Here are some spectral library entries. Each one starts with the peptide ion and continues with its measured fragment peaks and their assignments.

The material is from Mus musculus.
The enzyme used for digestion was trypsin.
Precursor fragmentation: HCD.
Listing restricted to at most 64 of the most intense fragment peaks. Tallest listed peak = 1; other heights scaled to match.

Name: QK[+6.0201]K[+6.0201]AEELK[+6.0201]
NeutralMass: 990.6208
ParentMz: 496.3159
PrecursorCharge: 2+
moz: [102.055,106.125,110.072,115.087,116.983,120.081,129.102,130.050,134.119,135.122,136.076,136.107,153.133,157.134,175.119,183.149,185.128,207.113,211.144,213.664,215.139,226.119,241.082,248.207,249.190,251.103,253.166,259.093,266.217,270.192,285.192,290.192,299.190,305.564,349.713,352.235,363.711,369.261,377.249,395.259,440.334,451.303,468.329,487.310,487.805,524.303,554.200,569.377,580.348,597.372,614.399,619.320,623.370,698.420,709.389,722.440,725.431,726.415,806.460,811.504,839.498,856.522,857.510,861.516]
relInt: [0.076,0.021,0.154,0.026,0.013,0.029,0.048,0.015,0.012,0.509,0.030,0.404,0.682,0.031,0.031,0.012,0.022,0.013,0.014,0.025,0.013,0.017,0.013,0.064,0.016,0.013,0.104,0.024,0.451,0.041,0.013,0.013,0.019,0.026,0.014,0.027,0.028,0.017,0.053,0.032,0.027,0.019,0.083,0.036,0.041,0.014,0.015,0.039,0.015,0.299,0.017,0.021,0.019,0.269,0.023,0.048,0.014,1.000,0.020,0.187,0.254,0.028,0.058,0.013]
ann: ["imm(E)",null,null,null,null,null,null,null,null,"y1-H2O",null,"y1-NH3","y1",null,null,null,null,null,null,null,null,null,"internal EE-H2O","y2-H2O","y2-NH3",null,null,"internal EE","y2",null,null,null,"b5++",null,null,null,"b6++",null,"y3-H2O","y3","a4","b4-NH3","b4","prec-H2O++","prec-NH3++","y4",null,"a5","b5-NH3","b5",null,null,null,"a6","b6-NH3",null,null,"b6",null,"a7","b7",null,null,null]
Est. probability: 0.85

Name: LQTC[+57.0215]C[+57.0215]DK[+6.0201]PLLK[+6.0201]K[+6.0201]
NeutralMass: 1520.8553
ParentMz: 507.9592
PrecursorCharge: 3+
moz: [110.072,119.082,127.087,129.102,131.118,133.043,135.122,136.106,153.133,155.081,169.134,171.077,175.119,183.149,195.088,208.097,211.144,225.123,227.049,242.150,248.206,254.150,262.085,268.129,270.150,274.129,287.248,292.141,305.559,305.582,324.228,329.193,349.162,353.218,400.332,410.179,425.215,442.241,458.343,510.326,537.142,539.296,576.612,576.946,590.340,596.315,610.469,619.822,631.859,640.863,687.877,695.886,696.381,704.893,733.399,744.583,779.380,806.455,859.610,867.516,976.520,994.479,1019.641,1179.669]
relInt: [0.272,0.126,0.522,0.029,0.403,0.076,1.000,0.211,0.327,0.359,0.060,0.116,0.062,0.179,0.064,0.093,0.076,0.155,0.030,0.210,0.073,0.028,0.139,0.050,0.066,0.078,0.234,0.053,0.175,0.097,0.069,0.051,0.031,0.097,0.076,0.056,0.071,0.675,0.070,0.030,0.028,0.096,0.050,0.073,0.127,0.233,0.204,0.066,0.029,0.434,0.069,0.136,0.333,0.066,0.052,0.103,0.059,0.051,0.053,0.029,0.068,0.097,0.128,0.030]
ann: [null,null,null,null,null,"imm(C(cam))","y1-H2O","y1-NH3","y1",null,null,null,null,null,null,null,null,"b2-NH3",null,"b2",null,null,null,null,null,null,"y2",null,null,null,"internal PLL",null,null,null,"y3","internal C[+57.0215]DK[+6.0201]",null,null,"internal K[+6.0201]PLL","y8++","internal TC[+57.0215]C[+57.0215]D",null,null,null,"y9++",null,"y5",null,"y10-H2O++","y10++",null,"y11-H2O++","y11-NH3++","y11++",null,"y6",null,null,"y7",null,null,null,"y8","y9"]
Est. probability: 0.99

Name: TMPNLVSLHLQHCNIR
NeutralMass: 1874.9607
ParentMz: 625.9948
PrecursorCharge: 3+
moz: [101.071,102.971,110.072,115.087,116.071,120.081,129.102,134.492,136.076,157.097,167.081,175.119,184.108,185.092,185.165,200.139,205.100,212.103,223.107,228.134,229.154,233.095,251.150,280.166,297.191,305.563,325.187,327.202,338.182,379.234,381.219,396.261,424.255,437.249,505.257,507.292,510.761,542.957,548.632,548.964,567.301,567.802,571.280,577.366,610.820,636.371,642.313,651.846,660.354,660.801,716.896,737.398,761.429,765.405,770.373,773.916,822.444,822.944,850.462,883.457,1020.512,1133.595,1220.633,1319.699]
relInt: [0.090,0.029,0.195,0.050,0.038,0.051,0.136,0.031,0.321,1.000,0.050,0.163,0.051,0.030,0.037,0.041,0.701,0.605,0.046,0.110,0.045,0.136,0.096,0.035,0.037,0.202,0.363,0.030,0.043,0.141,0.028,0.037,0.042,0.030,0.051,0.037,0.273,0.043,0.103,0.160,0.031,0.034,0.027,0.028,0.337,0.046,0.246,0.032,0.367,0.029,0.393,0.047,0.030,0.107,0.281,0.325,0.403,0.452,0.033,0.293,0.224,0.038,0.236,0.034]
ann: ["imm(Q)",null,"imm(H)",null,null,null,null,null,null,null,null,"y1","internal PN-CO",null,null,"internal NL-CO","a2","internal PN",null,"internal NL",null,"b2","internal LH",null,null,null,"internal PNL","internal NLV","internal SLH",null,null,null,"internal PNLV","internal VSLH","y4",null,"y8++",null,"y14+++","y14+++ 13C","y9++","y9++ 13C",null,null,"y10++",null,"y5","y11-NH3++","y11++",null,"y12++",null,null,"y13-NH3++","y6","y13++","y14++","y14++ 13C",null,"y7","y8","y9","y10","y11"]
Est. probability: 0.99

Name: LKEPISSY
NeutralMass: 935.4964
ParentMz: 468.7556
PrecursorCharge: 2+
moz: [102.055,110.072,116.071,120.081,129.102,131.118,135.122,136.076,147.076,153.133,155.118,157.097,165.055,173.128,175.071,175.119,182.081,183.149,201.123,209.092,211.144,223.107,240.134,242.186,244.129,250.186,251.102,258.145,269.113,272.171,276.101,277.189,279.134,286.139,294.181,298.176,305.573,320.124,338.134,353.217,356.144,366.243,371.228,373.171,381.212,385.208,409.208,458.260,465.312,496.276,531.270,566.280,580.339,581.370,583.309,620.351,660.346,662.311,670.338,755.429,780.456,822.340,823.419,837.476]
relInt: [0.045,0.060,0.044,0.152,0.877,0.140,0.113,0.667,0.091,0.061,0.046,0.120,0.418,0.105,0.182,0.083,1.000,0.198,0.081,0.056,0.110,0.148,0.058,0.177,0.055,0.045,0.083,0.045,0.406,0.051,0.057,0.075,0.060,0.084,0.128,0.093,0.066,0.159,0.050,0.062,0.057,0.072,0.181,0.055,0.045,0.050,0.061,0.058,0.062,0.094,0.092,0.067,0.146,0.055,0.057,0.047,0.118,0.146,0.045,0.056,0.067,0.060,0.086,0.168]
ann: ["imm(E)",null,null,null,null,null,null,"imm(Y)",null,null,null,null,null,null,null,null,"y1",null,null,null,null,null,null,"b2",null,null,"y2-H2O",null,"y2",null,null,null,null,null,null,"internal PIS",null,null,"y3-H2O","b3-H2O","y3",null,"b3",null,null,"internal PISS",null,null,null,null,null,"y5",null,"b5",null,null,null,null,null,"b7",null,null,"y7",null]
Est. probability: 0.99